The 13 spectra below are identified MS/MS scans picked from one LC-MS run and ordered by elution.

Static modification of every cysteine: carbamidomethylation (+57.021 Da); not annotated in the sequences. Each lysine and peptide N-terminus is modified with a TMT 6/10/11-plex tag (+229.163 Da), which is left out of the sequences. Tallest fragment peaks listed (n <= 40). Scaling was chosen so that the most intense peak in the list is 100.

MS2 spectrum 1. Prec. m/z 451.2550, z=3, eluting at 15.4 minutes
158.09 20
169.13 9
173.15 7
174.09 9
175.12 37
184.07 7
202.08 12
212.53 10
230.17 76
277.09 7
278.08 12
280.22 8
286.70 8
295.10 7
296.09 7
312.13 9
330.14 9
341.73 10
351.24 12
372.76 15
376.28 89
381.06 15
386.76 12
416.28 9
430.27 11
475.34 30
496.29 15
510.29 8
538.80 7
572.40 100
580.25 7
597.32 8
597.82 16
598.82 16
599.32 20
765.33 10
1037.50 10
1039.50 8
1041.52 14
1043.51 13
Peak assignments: 175.12: y(1) +R, 580.25: y(5), 765.33: y(7) +NA, 351.24: b(2)++ +KN, 386.76: b(3)++ +A, 430.27: b(4)++ +S, 510.29: b(5)++ +C, 538.80: b(6)++ +G, 158.09: y(1)-NH3, 230.17: whole tag
Candidate: KNASCGTR
Estimated confidence: 0.99
Also possible: -

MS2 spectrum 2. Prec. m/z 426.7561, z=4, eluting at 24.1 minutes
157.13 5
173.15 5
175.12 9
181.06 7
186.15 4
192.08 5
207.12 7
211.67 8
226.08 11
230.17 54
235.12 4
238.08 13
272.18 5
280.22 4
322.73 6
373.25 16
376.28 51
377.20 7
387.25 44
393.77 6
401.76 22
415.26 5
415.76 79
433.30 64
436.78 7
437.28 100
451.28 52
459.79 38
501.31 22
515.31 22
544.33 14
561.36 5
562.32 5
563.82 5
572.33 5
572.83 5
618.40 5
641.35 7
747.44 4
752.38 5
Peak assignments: 376.28: y(1) +K, 433.30: y(2) +G, 561.36: y(3) +Q, 322.73: b(2)++ +KG, 387.25: b(3)++ +E, 415.76: b(4)++ +G, 451.28: b(5)++ +A, 515.31: b(6)++ +Q, 572.33: b(7)++ +N, 544.33: y(3)-NH3, 563.82: b(7)-NH3++, 230.17: whole tag, 572.83: b(7)++ M+1
Candidate: KGEGAQNQGK
Estimated confidence: 0.99
Also possible: -

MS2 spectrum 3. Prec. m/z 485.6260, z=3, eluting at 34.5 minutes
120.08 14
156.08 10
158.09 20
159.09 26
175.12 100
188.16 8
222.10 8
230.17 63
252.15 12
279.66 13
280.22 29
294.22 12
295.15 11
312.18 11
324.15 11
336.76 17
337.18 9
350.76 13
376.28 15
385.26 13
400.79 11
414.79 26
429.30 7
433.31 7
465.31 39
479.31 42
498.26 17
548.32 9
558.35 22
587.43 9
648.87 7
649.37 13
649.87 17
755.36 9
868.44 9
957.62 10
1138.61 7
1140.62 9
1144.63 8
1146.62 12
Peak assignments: 175.12: y(1) +R, 312.18: y(2) +H, 498.26: y(3) +W, 755.36: y(5) +QE, 868.44: y(6) +I, 587.43: b(1) +K, 294.22: b(1)++, 350.76: b(2)++ +I, 414.79: b(3)++ +Q, 957.62: b(4) +E, 479.31: b(4)++, 158.09: y(1)-NH3, 295.15: y(2)-NH3, 324.15: int. WH, 159.09: W immonium, 230.17: whole tag
Candidate: KIQEWHR
Estimated confidence: 0.99
Also possible: -

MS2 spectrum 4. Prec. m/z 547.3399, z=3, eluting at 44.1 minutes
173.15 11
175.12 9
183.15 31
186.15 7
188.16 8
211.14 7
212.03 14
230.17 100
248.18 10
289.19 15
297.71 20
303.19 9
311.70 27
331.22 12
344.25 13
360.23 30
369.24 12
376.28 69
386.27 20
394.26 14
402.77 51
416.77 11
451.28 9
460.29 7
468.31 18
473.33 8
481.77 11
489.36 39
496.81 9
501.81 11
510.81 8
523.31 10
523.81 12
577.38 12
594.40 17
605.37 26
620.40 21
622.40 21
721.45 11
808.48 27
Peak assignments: 376.28: y(1) +K, 489.36: y(2) +I, 620.40: y(3) +M, 721.45: y(4) +T, 808.48: y(5) +S, 386.27: b(1) +R, 622.40: b(3) +VH, 311.70: b(3)++, 360.23: b(4)++ +P, 416.77: b(5)++ +I, 460.29: b(6)++ +S, 510.81: b(7)++ +T, 468.31: b(2)-NH3, 605.37: b(3)-NH3, 303.19: b(3)-NH3++, 451.28: b(6)-H2O++, 501.81: b(7)-H2O++, 594.40: a(3), 183.15: int. PI-CO, 211.14: int. PI, 230.17: whole tag
Candidate: RVHPISTMIK
Estimated confidence: 0.99
Also possible: -

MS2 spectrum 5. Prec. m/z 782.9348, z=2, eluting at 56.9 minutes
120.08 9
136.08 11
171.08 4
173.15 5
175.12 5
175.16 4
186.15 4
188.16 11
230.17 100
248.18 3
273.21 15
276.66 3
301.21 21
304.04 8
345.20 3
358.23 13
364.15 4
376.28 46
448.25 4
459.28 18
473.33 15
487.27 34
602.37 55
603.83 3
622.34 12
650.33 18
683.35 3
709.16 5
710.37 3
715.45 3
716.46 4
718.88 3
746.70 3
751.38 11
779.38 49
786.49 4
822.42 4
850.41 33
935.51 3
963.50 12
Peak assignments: 376.28: y(1) +K, 602.37: y(3) +PE, 715.45: y(4) +L, 786.49: y(5) +A, 301.21: b(1) +A, 358.23: b(2) +G, 487.27: b(3) +E, 650.33: b(4) +Y, 779.38: b(5) +E, 850.41: b(6) +A, 963.50: b(7) +L, 273.21: a(1), 459.28: a(3), 622.34: a(4), 751.38: a(5), 822.42: a(6), 935.51: a(7), 364.15: int. YEA, 136.08: Y immonium, 230.17: whole tag
Candidate: AGEYEALPEK
Estimated confidence: 0.99
Also possible: -

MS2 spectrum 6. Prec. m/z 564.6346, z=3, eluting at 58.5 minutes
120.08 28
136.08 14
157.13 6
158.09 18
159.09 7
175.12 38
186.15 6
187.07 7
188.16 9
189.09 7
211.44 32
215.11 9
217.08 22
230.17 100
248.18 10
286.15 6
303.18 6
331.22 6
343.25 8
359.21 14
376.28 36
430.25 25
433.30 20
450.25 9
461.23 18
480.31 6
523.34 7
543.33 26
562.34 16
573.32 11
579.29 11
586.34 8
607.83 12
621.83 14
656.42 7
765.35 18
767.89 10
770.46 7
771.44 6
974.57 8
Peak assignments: 175.12: y(1) +R, 303.18: y(3) +AG, 450.25: y(4) +F, 579.29: y(5) +E, 765.35: y(7) +GE, 461.23: y(8)++ +R, 359.21: b(1) +E, 430.25: b(2) +A, 543.33: b(3) +L, 656.42: b(4) +I, 771.44: b(5) +D, 621.83: b(9)++, 158.09: y(1)-NH3, 215.11: y(2)-NH3, 286.15: y(3)-NH3, 331.22: a(1), 187.07: int. GE, 120.08: F immonium, 230.17: whole tag
Candidate: EALIDRGEEFAGR
Estimated confidence: 0.99
Also possible: -

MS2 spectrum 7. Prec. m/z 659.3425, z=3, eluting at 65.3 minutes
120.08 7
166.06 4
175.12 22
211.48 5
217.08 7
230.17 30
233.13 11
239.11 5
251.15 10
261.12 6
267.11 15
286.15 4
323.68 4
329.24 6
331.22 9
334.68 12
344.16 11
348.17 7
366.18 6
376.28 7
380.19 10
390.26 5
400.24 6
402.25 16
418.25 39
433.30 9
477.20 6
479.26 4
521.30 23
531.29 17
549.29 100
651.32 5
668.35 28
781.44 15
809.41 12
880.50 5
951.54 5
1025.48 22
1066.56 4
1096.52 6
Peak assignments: 175.12: y(1) +R, 402.25: y(3) +VQ, 531.29: y(4) +E, 668.35: y(5) +H, 334.68: y(5)++, 781.44: y(6) +I, 880.50: y(7) +V, 951.54: y(8) +A, 1066.56: y(9) +D, 331.22: b(1) +T, 418.25: b(2) +S, 549.29: b(3) +M, 809.41: b(5) +PY, 1025.48: b(7) +TD, 1096.52: b(8) +A, 286.15: y(2)-NH3, 651.32: y(5)-NH3, 400.24: b(2)-H2O, 390.26: a(2), 521.30: a(3), 217.08: int. TD, 233.13: int. PY-CO, 239.11: int. HE-CO, 251.15: int. IH, 261.12: int. PY, 267.11: int. HE, 348.17: int. HEV-H2O, 366.18: int. HEV, 380.19: int. IHE, 477.20: int. PYTD, 479.26: int. VIHE, 230.17: whole tag
Candidate: TSMPYTDAVIHEVQR
Estimated confidence: 0.99
Also possible: -

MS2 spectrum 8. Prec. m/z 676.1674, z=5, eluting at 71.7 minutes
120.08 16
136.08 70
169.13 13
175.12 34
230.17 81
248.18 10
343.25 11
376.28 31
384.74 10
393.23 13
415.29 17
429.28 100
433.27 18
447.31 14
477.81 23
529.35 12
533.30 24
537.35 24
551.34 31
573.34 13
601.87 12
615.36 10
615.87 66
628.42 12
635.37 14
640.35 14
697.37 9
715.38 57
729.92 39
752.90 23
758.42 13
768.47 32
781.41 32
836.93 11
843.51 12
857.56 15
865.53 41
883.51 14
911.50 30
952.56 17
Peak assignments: 175.12: y(1) +R, 533.30: y(6)++, 640.35: y(8)++ +VD, 752.90: y(10)++ +PQ, 781.41: y(11)++ +G, 857.56: b(4), 429.28: b(4)++, 477.81: b(5)++ +P, 551.34: b(6)++ +F, 615.87: b(7)++ +E, 729.92: b(9)++ +LD, 836.93: y(12)-NH3++, 615.36: int. KEQ, 120.08: F immonium, 230.17: whole tag
Candidate: KVGNPFELDTQQGPQVDKEQFER
Estimated confidence: 0.90
Also possible: -

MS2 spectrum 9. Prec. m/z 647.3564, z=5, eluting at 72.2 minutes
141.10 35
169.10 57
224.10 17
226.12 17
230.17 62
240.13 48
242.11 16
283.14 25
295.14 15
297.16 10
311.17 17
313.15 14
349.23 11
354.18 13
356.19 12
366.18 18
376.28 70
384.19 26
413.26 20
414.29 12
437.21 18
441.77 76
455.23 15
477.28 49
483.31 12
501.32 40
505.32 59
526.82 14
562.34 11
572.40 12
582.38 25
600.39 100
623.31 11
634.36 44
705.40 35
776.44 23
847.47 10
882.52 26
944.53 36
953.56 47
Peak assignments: 376.28: y(1) +K, 505.32: y(2) +E, 634.36: y(3) +E, 705.40: y(4) +A, 776.44: y(5) +A, 847.47: y(6) +A, 944.53: y(7) +P, 414.29: b(2) +LA, 501.32: b(3) +S, 600.39: b(4) +V, 882.52: b(8), 953.56: b(9) +A, 483.31: b(3)-H2O, 582.38: b(4)-H2O, 572.40: a(4), 141.10: int. PA-CO, 169.10: int. PA, 224.10: int. PGS-H2O, 226.12: int. PAG, 240.13: int. AAP, 242.11: int. PGS, 283.14: int. PAGG, 297.16: int. AAPG, 311.17: int. AAPA, 313.15: int. APGS, 354.18: int. PAGGA, 384.19: int. PGSAA, 455.23: int. PAAGSA, 230.17: whole tag
Candidate: LASVPAGGAVAVSAAPGSAAPAAGSAPAAAEEK
Estimated confidence: 0.90
Also possible: -

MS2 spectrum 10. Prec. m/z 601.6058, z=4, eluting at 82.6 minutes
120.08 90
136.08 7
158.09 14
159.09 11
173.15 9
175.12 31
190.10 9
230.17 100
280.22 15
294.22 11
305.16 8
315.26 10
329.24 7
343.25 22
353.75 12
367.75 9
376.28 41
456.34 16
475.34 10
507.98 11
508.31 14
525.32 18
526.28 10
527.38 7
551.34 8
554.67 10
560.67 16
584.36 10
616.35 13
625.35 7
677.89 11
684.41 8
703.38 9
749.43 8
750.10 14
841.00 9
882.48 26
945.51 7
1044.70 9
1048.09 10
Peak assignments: 175.12: y(1) +R, 526.28: y(4) +GFF, 625.35: y(5) +V, 882.48: y(8) +ASV, 677.89: y(10)++ +KD, 294.22: b(1)++ +K, 367.75: b(2)++ +F, 525.32: b(5)++ +ISD, 507.98: b(7)+++ +KD, 560.67: b(9)+++ +AS, 158.09: y(1)-NH3, 305.16: y(2)-NH3, 120.08: F immonium, 230.17: whole tag, 508.31: b(7)+++ M+1
Candidate: KFISDKDASVVGFFR
Estimated confidence: 0.99
Also possible: -

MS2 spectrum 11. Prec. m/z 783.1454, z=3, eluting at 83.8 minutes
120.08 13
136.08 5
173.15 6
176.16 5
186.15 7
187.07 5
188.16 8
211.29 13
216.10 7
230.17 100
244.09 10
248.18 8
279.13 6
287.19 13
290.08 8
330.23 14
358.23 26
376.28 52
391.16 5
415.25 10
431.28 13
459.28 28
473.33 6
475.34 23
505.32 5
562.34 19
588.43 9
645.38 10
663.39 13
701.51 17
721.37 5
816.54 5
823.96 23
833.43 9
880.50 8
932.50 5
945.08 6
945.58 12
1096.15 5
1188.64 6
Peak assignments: 376.28: y(1) +K, 475.34: y(2) +V, 588.43: y(3) +I, 701.51: y(4) +L, 816.54: y(5) +D, 945.58: y(6) +E, 945.08: y(13)++, 287.19: b(1) +G, 358.23: b(2) +A, 459.28: b(3) +T, 833.43: b(7), 932.50: b(8) +V, 645.38: b(9)++ +K, 823.96: b(12)++ +LED, 880.50: b(13)++ +L, 330.23: a(2), 431.28: a(3), 136.08: Y immonium, 230.17: whole tag
Candidate: GATPYGGVKLEDLIVK
Estimated confidence: 0.99
Also possible: -

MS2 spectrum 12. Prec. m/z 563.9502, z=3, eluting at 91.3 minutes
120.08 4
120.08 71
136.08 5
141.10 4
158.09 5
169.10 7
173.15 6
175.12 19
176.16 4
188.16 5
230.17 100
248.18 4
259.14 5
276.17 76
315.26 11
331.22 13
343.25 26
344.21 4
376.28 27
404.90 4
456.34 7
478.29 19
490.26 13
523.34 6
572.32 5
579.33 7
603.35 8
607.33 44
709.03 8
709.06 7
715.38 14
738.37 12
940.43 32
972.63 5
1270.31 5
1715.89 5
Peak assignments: 175.12: y(1) +R, 276.17: y(2) +T, 490.26: y(4) +VD, 603.35: y(5) +I, 331.22: b(1) +T, 478.29: b(2) +F, 607.33: b(3) +E, 738.37: b(4) +M, 940.43: b(6) +SD, 158.09: y(1)-NH3, 259.14: y(2)-NH3, 579.33: a(3), 120.08: F immonium, 230.17: whole tag
Candidate: TFEMSDFIVDTR
Estimated confidence: 0.99
Also possible: -

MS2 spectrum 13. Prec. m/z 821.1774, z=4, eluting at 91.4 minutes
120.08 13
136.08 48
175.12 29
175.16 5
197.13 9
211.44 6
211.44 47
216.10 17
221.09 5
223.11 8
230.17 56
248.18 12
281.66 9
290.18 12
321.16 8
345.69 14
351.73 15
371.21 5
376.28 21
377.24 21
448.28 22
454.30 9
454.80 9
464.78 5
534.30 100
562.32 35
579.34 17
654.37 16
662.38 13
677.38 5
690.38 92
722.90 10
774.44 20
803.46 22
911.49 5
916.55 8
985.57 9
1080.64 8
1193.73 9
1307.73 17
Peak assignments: 175.12: y(1) +R, 534.30: y(4) +PVY, 1307.73: y(9), 654.37: y(9)++, 722.90: y(10)++ +H, 377.24: b(1) +F, 448.28: b(2) +A, 562.32: b(3) +N, 690.38: b(4) +Q, 803.46: b(5) +I, 916.55: b(6) +L, 321.16: y(2)-NH3, 985.57: b(7)-H2O, 662.38: a(4), 197.13: int. PV, 221.09: int. YG, 677.38: int. GFKD, 774.44: int. PGFKD, 120.08: F immonium, 136.08: Y immonium, 230.17: whole tag
Candidate: FANQILSYGAELDADHPGFKDPVYR
Estimated confidence: 0.90
Also possible: -

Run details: The specimen is from Mus musculus. Recorded for this sample: material: liver. Proteins were subjected to digestion with trypsin. Instrument for these spectra: Q Exactive HF.